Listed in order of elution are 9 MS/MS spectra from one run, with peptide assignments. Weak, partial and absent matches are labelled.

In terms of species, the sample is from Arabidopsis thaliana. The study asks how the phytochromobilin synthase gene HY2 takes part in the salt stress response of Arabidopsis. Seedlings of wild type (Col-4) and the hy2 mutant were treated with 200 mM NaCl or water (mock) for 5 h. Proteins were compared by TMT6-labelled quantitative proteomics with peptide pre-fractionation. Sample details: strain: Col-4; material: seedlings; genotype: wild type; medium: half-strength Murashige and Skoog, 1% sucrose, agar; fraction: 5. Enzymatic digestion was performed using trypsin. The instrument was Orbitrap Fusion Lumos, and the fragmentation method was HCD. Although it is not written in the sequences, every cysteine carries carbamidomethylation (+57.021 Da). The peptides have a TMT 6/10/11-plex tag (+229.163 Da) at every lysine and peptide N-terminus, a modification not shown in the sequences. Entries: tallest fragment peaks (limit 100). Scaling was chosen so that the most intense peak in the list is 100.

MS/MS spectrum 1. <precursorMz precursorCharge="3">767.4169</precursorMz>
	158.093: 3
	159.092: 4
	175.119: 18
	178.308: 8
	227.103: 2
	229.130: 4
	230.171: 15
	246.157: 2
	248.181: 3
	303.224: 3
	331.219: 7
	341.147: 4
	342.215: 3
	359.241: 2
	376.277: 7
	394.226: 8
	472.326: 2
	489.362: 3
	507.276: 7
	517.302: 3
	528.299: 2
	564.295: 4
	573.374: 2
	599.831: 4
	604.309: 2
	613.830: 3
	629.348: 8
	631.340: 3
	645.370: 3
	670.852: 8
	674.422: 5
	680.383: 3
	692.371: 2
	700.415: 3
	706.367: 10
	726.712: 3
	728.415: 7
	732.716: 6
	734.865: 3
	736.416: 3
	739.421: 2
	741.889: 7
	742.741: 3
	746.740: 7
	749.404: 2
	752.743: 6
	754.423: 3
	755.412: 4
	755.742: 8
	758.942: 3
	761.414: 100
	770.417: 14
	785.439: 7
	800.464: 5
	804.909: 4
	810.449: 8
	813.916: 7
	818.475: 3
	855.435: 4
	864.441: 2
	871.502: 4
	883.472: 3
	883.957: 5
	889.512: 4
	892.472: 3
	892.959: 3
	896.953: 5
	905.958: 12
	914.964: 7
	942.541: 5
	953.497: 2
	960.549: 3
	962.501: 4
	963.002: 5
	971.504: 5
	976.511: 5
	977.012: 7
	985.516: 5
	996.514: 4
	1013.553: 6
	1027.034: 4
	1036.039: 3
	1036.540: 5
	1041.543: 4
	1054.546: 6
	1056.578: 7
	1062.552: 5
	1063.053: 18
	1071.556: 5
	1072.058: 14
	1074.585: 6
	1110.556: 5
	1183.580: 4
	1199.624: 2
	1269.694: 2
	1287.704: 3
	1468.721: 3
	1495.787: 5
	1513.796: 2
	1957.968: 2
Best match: unidentified

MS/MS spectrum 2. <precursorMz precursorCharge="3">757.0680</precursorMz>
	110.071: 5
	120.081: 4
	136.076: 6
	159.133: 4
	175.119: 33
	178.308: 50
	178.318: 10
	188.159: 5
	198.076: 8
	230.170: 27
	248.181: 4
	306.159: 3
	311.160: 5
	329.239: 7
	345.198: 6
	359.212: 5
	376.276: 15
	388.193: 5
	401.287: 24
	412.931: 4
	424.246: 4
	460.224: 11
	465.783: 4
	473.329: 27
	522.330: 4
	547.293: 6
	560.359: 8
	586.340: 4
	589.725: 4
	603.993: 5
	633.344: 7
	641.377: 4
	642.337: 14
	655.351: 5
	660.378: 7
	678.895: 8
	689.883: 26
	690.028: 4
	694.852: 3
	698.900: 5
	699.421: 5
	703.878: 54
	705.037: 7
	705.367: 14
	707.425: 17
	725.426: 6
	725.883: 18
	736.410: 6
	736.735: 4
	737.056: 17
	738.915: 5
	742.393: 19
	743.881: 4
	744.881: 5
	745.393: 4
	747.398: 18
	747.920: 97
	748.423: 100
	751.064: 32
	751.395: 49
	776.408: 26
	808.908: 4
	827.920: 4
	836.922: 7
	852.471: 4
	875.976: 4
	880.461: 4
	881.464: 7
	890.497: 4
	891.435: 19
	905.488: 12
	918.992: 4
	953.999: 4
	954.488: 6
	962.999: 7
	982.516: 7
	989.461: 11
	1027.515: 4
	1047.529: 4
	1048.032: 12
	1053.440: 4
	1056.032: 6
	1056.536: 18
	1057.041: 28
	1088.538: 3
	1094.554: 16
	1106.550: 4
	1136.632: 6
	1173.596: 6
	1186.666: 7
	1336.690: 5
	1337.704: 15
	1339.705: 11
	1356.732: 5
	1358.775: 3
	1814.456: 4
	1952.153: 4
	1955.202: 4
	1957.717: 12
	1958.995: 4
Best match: DDLKLPTDDGLTAQMR and a sodium ion in place of a proton (+21.982 Da), position not fixed by the fragments
ID confidence: 90%
Fragment ions: 175.119: y1, 230.170: tag ion, 306.159: y2, 345.198: b1, 460.224: b2, 465.783: b4 2+, 522.330: b5 2+, 603.993: y14 3+, 642.337: y15 3+, 689.883: b8 2+, 747.398: b9 2+, 751.064: prec-H2O 3+, 751.395: prec-NH3 3+, 776.408: y7, 891.435: y8, 905.488: y14 2+, 953.999: y15-H2O 2+, 954.488: y15-NH3 2+, 962.999: y15 2+, 982.516: b14 2+, 1048.032: b15 2+

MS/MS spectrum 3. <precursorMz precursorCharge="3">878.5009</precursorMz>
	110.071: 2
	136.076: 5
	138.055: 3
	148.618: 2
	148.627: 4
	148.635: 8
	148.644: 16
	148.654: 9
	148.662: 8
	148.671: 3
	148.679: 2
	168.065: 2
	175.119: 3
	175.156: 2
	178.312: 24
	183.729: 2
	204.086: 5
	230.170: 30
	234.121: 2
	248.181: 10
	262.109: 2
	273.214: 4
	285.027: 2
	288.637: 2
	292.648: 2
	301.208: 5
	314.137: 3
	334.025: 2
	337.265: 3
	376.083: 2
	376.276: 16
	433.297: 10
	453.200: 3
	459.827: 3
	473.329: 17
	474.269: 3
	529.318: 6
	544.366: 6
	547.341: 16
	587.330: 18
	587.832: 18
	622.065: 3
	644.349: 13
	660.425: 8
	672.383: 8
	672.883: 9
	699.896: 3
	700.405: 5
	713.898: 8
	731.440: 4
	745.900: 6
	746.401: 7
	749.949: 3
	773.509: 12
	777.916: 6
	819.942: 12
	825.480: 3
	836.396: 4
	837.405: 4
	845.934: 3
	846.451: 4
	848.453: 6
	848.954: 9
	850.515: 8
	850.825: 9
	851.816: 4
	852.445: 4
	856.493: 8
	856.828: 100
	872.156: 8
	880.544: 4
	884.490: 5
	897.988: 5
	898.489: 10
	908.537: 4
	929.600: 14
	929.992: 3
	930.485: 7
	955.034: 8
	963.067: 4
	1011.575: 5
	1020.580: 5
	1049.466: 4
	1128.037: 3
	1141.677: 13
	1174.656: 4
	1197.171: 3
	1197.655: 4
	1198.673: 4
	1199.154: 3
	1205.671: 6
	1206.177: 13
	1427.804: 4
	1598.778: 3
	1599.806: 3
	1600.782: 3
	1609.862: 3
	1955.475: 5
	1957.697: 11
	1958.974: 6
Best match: ALDDGKDLGM[Oxidation]PDGVLINGK at M+2
ID confidence: 90%
Fragment ions: 230.170: tag ion, 273.214: a1, 301.208: b1, 376.276: y1, 433.297: y2, 529.318: b3, 547.341: y3, 587.330: b7 2+, 587.832: b7 2+ isotope, 644.349: b4, 660.425: y4, 672.383: b9 2+, 672.883: b9 2+ isotope, 745.900: b10 2+, 746.401: b10 2+ isotope, 773.509: y5, 856.493: prec-CH4SO 3+, 856.828: prec-CH4SO 3+ isotope, 872.156: prec-NH3 3+, 929.600: y7, 929.992: b14 2+, 930.485: b14 2+ isotope, 1141.677: y9

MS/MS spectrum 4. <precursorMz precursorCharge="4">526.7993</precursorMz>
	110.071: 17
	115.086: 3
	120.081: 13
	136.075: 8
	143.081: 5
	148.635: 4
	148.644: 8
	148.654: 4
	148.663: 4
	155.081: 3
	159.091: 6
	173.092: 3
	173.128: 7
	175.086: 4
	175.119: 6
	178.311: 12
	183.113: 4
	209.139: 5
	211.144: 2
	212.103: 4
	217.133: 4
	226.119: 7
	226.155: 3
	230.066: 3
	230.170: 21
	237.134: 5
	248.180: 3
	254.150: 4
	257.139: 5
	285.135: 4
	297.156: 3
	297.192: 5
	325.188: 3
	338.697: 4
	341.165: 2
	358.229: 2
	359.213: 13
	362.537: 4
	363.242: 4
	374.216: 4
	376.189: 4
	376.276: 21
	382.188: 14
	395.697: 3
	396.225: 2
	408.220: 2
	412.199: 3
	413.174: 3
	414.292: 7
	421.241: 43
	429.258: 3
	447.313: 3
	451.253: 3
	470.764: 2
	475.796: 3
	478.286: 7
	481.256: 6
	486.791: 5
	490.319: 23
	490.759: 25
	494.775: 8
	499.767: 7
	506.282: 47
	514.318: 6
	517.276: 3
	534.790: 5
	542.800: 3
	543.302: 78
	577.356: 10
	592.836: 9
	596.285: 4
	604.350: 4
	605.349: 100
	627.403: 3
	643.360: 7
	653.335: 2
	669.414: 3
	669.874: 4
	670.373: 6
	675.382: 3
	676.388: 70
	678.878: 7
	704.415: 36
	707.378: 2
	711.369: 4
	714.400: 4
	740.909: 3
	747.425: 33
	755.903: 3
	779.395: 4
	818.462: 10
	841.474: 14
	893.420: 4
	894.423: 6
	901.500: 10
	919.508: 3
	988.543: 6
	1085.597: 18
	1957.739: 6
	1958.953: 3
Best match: EFVAAATVPFHVDNK at M+1
ID confidence: 99%
Fragment ions: 110.071: immonium H, 115.086: internal AA-CO, 120.081: immonium F, 143.081: internal AA, 155.081: internal AT-H2O, 173.092: internal AT, 209.139: internal HV-CO, 230.170: tag ion, 237.134: internal HV, 257.139: internal FH-CO, 285.135: internal FH, 359.213: b1, 362.537: y7 3+, 376.276: y1, 382.188: internal PFH, 421.241: y5 2+, 478.286: a2, 481.256: internal VPFH, 490.319: y2, 494.775: y6 2+, 506.282: b2, 534.790: y7-NH3 2+, 543.302: y7 2+, 577.356: a3, 592.836: y8 2+, 596.285: internal PFHVD, 605.349: b3, 643.360: y9 2+, 669.874: y10-H2O 2+, 670.373: y10-H2O 2+ isotope, 676.388: b4, 678.878: y10 2+, 704.415: y4, 714.400: y11 2+, 740.909: b12-H2O 2+, 747.425: b5, 818.462: b6, 841.474: y5, 901.500: b7-H2O, 919.508: b7, 988.543: y6, 1085.597: y7

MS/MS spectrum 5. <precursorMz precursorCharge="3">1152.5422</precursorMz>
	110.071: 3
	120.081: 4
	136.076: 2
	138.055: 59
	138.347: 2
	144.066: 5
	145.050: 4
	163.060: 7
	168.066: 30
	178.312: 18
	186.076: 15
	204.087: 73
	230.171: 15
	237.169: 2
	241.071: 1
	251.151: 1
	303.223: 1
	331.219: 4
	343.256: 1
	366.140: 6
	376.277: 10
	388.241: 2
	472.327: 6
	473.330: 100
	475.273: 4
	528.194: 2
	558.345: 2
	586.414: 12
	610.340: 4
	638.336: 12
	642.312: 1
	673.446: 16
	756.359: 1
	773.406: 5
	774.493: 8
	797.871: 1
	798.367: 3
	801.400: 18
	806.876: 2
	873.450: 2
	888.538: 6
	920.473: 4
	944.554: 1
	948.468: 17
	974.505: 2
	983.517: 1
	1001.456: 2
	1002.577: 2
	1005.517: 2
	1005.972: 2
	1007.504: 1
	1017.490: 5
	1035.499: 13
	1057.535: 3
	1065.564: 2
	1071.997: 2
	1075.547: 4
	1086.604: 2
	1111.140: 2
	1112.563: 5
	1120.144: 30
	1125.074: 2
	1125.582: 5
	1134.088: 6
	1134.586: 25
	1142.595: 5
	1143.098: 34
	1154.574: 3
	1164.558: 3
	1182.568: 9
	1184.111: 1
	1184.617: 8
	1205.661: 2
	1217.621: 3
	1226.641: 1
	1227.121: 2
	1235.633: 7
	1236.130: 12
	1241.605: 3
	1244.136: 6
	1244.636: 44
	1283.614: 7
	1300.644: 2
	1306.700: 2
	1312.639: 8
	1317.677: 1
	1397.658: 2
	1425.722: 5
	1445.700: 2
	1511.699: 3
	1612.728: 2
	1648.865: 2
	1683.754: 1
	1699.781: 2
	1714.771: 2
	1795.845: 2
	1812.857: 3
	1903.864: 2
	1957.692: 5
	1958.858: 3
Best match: LSQEGETTPASDGETCHLAEETASSLSYVR at M+1
ID confidence: 90%
Fragment ions: 110.071: immonium H, 136.076: immonium Y, 230.171: tag ion, 343.256: b1, 558.345: b3, 873.450: b6, 974.505: b7, 983.517: y9, 1057.535: b8-H2O, 1071.997: b18 2+, 1075.547: b8, 1112.563: y10, 1241.605: y11, 1312.639: y12, 1425.722: y13, 1445.700: b12

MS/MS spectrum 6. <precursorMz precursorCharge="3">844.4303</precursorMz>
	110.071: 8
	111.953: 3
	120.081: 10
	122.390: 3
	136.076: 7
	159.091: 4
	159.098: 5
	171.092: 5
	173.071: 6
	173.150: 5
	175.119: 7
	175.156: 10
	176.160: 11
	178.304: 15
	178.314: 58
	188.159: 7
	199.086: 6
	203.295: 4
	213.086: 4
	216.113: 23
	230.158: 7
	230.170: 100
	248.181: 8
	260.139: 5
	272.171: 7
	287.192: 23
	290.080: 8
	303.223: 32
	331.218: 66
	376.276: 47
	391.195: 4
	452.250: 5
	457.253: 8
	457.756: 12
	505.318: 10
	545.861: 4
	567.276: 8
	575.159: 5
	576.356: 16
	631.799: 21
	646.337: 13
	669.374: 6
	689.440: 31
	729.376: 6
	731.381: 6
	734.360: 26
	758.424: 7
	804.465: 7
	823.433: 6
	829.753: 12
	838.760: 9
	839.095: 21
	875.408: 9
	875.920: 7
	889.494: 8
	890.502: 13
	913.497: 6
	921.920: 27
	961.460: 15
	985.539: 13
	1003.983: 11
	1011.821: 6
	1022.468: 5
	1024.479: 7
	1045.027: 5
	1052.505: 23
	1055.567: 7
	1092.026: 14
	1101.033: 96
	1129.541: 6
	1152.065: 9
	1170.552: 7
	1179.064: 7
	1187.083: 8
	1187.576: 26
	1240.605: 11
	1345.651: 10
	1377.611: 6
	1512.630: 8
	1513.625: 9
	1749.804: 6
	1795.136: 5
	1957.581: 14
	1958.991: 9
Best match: TPPSGIGTTLDECFDIAEK plus a sodium ion in place of a proton (+21.982 Da), site not determined
ID confidence: 90%
Fragment ions: 120.081: immonium F, 230.170: tag ion, 303.223: a1, 331.218: b1, 376.276: y1, 452.250: internal PPSGI, 505.318: y2, 576.356: y3, 669.374: b5, 689.440: y4, 734.360: y18 3+, 804.465: y5, 838.760: prec-NH3 3+, 839.095: prec-NH3 3+ isotope, 875.408: y13 2+, 1003.983: y16 2+, 1052.505: y17 2+, 1092.026: y18-H2O 2+, 1101.033: y18 2+, 1240.605: y8, 1377.611: y9, 1749.804: y13

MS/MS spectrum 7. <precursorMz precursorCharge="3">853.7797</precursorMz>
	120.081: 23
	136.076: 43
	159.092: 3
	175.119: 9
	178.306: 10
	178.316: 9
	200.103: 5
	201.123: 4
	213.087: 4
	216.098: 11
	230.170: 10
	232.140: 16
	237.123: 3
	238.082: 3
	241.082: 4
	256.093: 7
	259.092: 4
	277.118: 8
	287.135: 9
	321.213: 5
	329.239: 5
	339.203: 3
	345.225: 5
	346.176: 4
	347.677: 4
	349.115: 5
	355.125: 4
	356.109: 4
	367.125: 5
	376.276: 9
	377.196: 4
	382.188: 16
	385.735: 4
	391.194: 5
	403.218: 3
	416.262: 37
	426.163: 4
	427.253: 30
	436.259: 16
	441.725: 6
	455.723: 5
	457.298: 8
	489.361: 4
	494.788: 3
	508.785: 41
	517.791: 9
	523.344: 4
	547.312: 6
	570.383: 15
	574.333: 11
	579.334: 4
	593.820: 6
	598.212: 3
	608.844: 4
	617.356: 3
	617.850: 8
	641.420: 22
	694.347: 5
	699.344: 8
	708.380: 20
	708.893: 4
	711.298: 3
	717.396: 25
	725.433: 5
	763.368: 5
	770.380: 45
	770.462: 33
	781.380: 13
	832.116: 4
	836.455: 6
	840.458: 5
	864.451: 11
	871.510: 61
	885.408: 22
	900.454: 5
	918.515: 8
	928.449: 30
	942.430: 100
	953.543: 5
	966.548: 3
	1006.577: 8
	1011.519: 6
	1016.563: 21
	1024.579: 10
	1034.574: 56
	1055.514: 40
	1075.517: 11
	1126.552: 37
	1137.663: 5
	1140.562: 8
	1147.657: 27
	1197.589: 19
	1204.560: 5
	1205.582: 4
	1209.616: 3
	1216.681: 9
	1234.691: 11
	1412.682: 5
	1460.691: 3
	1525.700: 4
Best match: VQLAETYLSQAALGDAN[Ammonia-loss]ADAIGR
ID confidence: 70%
Not ruled out: none of these (confidence 30%)
Fragment ions: 136.076: immonium Y, 175.119: y1, 200.103: internal QA, 201.123: internal LS, 216.098: internal SQ, 230.170: tag ion, 232.140: y2, 287.135: internal SQA, 329.239: b1, 345.225: y3, 355.125: internal DAN[Ammonia-loss]A, 416.262: y4, 457.298: b2, 570.383: b3, 641.420: b4, 699.344: y7, 770.380: y8, 770.462: b5, 871.510: b6, 885.408: y9, 942.430: y10, 1006.577: a7, 1016.563: b7-H2O, 1034.574: b7, 1055.514: y11, 1126.552: y12, 1147.657: b8, 1197.589: y13, 1216.681: b9-H2O, 1234.691: b9, 1412.682: y15

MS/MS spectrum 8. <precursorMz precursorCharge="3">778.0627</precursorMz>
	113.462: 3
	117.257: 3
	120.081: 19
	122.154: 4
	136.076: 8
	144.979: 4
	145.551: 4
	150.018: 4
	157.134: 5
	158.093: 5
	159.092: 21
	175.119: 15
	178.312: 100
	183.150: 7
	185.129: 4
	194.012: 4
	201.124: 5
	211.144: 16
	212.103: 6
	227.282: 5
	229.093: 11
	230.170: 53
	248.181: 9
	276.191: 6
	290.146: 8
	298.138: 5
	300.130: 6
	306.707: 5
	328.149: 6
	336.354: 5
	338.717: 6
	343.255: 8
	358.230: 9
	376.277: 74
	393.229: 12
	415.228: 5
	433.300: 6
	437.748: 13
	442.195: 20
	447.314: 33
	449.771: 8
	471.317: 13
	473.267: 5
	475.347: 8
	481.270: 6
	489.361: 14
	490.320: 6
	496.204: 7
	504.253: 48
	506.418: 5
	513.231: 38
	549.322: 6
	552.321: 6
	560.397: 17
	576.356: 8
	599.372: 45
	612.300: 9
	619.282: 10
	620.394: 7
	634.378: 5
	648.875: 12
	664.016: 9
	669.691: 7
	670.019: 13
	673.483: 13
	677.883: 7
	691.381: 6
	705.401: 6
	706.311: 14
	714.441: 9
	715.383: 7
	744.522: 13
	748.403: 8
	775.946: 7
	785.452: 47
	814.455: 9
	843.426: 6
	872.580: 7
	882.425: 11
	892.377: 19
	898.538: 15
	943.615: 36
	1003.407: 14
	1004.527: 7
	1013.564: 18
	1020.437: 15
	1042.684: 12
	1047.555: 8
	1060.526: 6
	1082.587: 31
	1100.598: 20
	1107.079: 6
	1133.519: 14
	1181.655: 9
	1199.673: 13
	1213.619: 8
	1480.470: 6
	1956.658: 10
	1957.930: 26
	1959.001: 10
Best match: QLQWLDSVLQDASN[Deamidated]SNQR
ID confidence: 99%
Fragment ions: 158.093: y1-NH3, 159.092: immonium W, 175.119: y1, 230.170: tag ion, 358.230: b1, 471.317: b2, 504.253: y4, 599.372: b3, 619.282: y5, 706.311: y6, 785.452: b4, 892.377: y8, 898.538: b5, 1003.407: y9-NH3, 1013.564: b6, 1020.437: y9, 1082.587: b7-H2O, 1100.598: b7, 1133.519: y10, 1181.655: b8-H2O, 1199.673: b8, 1957.930: y17-NH3

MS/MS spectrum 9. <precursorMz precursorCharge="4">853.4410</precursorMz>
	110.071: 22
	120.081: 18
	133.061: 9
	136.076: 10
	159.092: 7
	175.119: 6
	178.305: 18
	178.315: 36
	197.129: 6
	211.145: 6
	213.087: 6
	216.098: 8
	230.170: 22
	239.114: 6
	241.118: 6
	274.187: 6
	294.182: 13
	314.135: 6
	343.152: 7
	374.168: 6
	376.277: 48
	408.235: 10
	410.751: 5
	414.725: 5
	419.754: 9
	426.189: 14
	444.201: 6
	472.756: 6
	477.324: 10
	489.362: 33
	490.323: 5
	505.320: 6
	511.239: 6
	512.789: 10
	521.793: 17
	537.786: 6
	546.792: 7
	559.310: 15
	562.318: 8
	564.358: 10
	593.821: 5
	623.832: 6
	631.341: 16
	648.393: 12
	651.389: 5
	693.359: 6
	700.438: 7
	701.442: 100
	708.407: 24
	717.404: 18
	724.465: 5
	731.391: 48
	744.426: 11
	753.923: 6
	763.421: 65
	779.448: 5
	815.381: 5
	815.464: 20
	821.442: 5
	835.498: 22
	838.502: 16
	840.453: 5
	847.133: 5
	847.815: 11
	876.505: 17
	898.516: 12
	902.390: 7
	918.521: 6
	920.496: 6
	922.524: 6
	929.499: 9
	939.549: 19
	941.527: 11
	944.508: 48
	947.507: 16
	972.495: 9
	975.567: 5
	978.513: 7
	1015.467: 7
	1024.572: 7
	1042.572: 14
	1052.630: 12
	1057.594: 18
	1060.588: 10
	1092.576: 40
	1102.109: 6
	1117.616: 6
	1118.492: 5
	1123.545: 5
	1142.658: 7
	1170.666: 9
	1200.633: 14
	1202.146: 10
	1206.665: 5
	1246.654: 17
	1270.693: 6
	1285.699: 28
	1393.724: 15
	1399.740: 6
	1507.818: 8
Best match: SWQLAEILDPSQCFQATLPDTAGSSTK at M+1
ID confidence: 98%
Fragment ions: 120.081: immonium F, 159.092: immonium W, 216.098: internal AGS, 230.170: tag ion, 314.135: internal PDT, 376.277: y1, 477.324: y2, 537.786: y9-H2O 2+, 546.792: y9 2+, 564.358: y3, 631.341: b3, 651.389: y4, 708.407: y5, 744.426: b4, 779.448: y6, 815.464: b5, 944.508: b6, 1057.594: b7, 1092.576: y9, 1170.666: b8, 1285.699: b9